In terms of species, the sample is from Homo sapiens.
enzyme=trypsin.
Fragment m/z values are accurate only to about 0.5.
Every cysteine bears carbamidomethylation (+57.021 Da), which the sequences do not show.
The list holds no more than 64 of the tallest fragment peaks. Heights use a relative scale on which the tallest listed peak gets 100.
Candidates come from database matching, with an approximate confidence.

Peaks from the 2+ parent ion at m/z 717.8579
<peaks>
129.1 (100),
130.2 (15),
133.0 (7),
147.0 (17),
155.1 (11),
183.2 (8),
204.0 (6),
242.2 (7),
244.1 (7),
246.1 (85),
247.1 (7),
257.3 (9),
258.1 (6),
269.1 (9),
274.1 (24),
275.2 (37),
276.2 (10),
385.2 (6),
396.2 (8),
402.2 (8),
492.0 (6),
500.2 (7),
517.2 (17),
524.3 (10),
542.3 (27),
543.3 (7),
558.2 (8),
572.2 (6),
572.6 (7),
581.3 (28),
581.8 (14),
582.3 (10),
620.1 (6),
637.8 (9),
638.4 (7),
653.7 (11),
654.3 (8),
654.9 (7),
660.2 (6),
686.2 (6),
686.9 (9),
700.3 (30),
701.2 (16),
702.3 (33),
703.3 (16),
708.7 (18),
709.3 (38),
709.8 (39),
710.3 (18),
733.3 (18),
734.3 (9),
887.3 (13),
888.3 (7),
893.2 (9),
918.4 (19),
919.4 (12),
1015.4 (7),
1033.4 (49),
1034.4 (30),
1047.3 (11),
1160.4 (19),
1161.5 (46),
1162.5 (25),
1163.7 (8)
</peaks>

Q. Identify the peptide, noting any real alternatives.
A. CLKDTDCPGIKK (secure, 99%)

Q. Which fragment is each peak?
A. 133.0 -> a1, 147.0 -> y1, 246.1 -> a2, 274.1 -> b2, 275.2 -> y2, 385.2 -> b3-NH3, 402.2 -> b3, 500.2 -> b4-NH3, 517.2 -> b4, 524.3 -> y5-H2O or b9++, 542.3 -> y5, 543.3 -> y5 iso1, 581.3 -> y10++, 637.8 -> y11++, 702.3 -> y6, 703.3 -> y6 iso1, 709.3 -> precursor-H2O++, 709.8 -> precursor-NH3++, 733.3 -> b6, 734.3 -> b6 iso1, 893.2 -> b7, 918.4 -> y8, 919.4 -> y8 iso1, 1015.4 -> y9-H2O, 1033.4 -> y9, 1034.4 -> y9 iso1, 1047.3 -> b9, 1160.4 -> b10, 1161.5 -> y10, 1162.5 -> y10 iso1

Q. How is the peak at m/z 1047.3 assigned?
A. m/z: 1047.3 | Ion: b9 | Description: the first 9 residues (CLKDTDCPG), charge 1+

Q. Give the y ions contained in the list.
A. y1, y2, y5, y6, y8, y9, y10 and y11.

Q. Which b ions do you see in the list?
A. b2, b3, b4, b6, b7, b9 and b10.

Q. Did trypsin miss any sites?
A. 2, on the C-terminal side of K3 and K11.